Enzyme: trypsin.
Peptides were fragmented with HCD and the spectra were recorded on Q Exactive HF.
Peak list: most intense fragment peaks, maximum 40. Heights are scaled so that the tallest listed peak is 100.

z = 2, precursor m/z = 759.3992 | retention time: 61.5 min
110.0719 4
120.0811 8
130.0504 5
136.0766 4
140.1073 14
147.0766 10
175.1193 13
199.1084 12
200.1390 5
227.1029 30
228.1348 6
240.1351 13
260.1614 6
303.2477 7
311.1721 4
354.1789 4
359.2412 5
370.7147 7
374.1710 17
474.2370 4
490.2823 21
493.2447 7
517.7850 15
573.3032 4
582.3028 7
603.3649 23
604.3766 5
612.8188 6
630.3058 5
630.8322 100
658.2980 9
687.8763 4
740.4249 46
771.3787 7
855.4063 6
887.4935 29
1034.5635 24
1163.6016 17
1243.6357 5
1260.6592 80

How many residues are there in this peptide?
Residues: 12.

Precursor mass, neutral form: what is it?
A neutral mass of 1516.784 Da follows from (m/z − 1.00728) × 2.

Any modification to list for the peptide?
Yes - propionylation on K11.

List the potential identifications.
GSIPEFFHIMK(prop)R (90%)

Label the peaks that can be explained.
y(1) = 175.1193, y(2) = 359.2412, y(3) = 490.2823, y(4) = 603.3649, y(5) = 740.4249, y(6) = 887.4935, y(7) = 1034.5635, y(7)++ = 517.7850, y(8) = 1163.6016, y(8)++ = 582.3028, y(9) = 1260.6592, y(9)++ = 630.8322, y(8)-H2O++ = 573.3032, y(9)-NH3 = 1243.6357, b(3)-H2O = 240.1351, int(PE-CO) = 199.1084, int(PE) = 227.1029, int(PEF) = 374.1710, int(PEFFH) = 658.2980, int(PEFFHI) = 771.3787, immonium H = 110.0719, immonium F = 120.0811